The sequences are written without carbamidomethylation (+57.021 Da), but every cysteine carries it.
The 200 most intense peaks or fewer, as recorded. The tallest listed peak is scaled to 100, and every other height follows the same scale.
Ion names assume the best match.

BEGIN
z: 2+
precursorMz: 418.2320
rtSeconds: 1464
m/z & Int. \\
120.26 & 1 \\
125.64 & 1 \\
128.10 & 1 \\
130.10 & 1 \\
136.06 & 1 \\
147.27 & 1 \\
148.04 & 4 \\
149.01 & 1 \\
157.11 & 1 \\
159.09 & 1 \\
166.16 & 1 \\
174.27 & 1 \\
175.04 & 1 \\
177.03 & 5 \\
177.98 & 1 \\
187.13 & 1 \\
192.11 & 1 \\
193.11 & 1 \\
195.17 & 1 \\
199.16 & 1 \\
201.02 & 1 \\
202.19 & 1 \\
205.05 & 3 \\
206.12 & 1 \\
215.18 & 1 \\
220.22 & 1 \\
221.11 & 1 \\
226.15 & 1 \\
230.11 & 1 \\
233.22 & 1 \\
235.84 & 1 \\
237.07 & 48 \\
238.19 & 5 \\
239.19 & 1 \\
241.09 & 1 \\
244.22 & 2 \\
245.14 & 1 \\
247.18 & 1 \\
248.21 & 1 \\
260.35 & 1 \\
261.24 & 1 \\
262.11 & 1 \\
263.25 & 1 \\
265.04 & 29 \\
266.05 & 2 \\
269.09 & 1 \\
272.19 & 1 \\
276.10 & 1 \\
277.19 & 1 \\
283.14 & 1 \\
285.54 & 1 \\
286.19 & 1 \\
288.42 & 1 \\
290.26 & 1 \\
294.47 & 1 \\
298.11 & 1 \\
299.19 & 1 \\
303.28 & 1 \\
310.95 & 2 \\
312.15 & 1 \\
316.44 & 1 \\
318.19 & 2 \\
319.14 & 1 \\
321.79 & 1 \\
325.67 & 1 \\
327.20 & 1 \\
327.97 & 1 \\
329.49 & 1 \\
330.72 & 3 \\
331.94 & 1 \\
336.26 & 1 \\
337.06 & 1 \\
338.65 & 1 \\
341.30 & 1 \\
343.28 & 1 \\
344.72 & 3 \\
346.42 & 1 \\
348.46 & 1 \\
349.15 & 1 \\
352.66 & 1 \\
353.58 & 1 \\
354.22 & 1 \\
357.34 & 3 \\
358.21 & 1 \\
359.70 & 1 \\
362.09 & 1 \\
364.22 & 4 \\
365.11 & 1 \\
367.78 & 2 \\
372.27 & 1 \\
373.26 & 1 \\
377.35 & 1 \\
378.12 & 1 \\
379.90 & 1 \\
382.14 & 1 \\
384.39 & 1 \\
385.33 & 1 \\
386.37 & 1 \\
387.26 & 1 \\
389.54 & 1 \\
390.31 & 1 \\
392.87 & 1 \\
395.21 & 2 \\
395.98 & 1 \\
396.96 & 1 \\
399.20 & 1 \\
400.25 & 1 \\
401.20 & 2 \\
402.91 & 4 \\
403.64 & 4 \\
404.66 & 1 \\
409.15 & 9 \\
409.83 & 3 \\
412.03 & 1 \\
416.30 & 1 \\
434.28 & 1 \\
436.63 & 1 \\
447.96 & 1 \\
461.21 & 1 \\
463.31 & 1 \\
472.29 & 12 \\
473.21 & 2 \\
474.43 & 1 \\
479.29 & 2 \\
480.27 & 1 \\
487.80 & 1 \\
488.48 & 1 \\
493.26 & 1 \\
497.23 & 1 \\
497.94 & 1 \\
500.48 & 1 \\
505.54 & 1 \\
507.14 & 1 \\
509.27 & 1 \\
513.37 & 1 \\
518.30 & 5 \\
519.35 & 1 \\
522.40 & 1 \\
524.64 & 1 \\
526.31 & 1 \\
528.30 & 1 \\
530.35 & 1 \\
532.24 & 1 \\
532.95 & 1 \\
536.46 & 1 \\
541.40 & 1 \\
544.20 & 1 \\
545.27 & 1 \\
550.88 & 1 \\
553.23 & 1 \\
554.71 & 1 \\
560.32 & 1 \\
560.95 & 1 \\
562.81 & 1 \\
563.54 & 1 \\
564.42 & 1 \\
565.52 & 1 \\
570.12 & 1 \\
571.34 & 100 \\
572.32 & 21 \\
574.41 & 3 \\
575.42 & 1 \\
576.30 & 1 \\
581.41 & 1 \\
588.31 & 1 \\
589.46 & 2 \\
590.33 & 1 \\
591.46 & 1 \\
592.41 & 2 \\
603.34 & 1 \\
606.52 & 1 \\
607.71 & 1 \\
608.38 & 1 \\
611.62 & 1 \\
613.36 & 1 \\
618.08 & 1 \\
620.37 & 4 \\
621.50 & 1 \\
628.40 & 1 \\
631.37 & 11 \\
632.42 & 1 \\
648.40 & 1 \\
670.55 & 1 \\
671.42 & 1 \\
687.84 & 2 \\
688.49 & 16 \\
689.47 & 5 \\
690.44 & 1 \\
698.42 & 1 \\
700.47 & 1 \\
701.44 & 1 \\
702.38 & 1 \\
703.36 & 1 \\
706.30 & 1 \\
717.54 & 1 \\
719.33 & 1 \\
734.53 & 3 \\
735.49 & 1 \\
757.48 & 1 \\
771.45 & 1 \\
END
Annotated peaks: 237.07: a2, 244.22: y2, 265.04: b2, 357.34: y3, 358.21: y3 isotope, 364.22: b3, 365.11: b3 isotope, 367.78: y6++, 409.15: precursor-H2O++, 472.29: y4, 473.21: y4 isotope, 571.34: y5, 572.32: y5 isotope, 574.41: b5-H2O, 575.42: b5-H2O isotope, 734.53: y6, 735.49: y6 isotope
Best candidate: TYVDIPK [confident, 99%]
Modifications: none
Formula: C39H62N8O12
Calculated mass: 834.4487 Da
Mass error: +0.9 ppm
Explained intensity: 59%
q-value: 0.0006
Protein: S-adenosylmethionine synthase (metK, P54419)
Position in protein: 63-69
Specificity: one end was not made by the enzyme
Residues whose order the peaks leave open: P6-K7

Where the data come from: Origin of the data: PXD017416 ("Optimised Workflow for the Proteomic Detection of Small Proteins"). Organism(s): Bacillus subtilis subsp. subtilis str. 168. The protein sample was treated with trypsin for digestion. Fragmented using CID. Fragments were measured at unit resolution, so match them within 0.5 m/z.